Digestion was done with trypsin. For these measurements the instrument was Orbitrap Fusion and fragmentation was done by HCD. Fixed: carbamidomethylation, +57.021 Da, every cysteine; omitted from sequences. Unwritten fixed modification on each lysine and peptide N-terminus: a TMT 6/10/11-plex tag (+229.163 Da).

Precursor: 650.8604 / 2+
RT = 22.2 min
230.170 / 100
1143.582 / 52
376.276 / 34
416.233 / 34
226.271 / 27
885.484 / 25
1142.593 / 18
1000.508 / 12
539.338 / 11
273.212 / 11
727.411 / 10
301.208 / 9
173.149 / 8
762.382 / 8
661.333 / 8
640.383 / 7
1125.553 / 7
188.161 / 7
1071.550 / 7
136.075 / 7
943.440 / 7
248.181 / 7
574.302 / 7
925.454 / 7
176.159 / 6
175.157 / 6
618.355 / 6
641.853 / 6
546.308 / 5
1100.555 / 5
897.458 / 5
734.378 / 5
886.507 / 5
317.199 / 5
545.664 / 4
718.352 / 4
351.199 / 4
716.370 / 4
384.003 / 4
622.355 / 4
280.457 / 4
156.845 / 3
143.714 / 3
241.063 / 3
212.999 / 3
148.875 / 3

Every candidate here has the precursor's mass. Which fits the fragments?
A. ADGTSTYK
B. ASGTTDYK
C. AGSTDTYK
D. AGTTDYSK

ADGTSTYK, option A. b and y ions that find a matching peak: 12 for A, 7 for B, 9 for C and 4 for D.

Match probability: 99%
Labelled peaks:
immonium Y 136.075
cleaved tag 230.170
a1 273.212
b1 301.208
y1 376.276
b2 416.233
y2 539.338
a4 546.308
b4 574.302
y3 640.383
prec-H2O 2+ 641.853
b5 661.333
y4 727.411
b6 762.382
y6 885.484
b7 925.454
y7 1000.508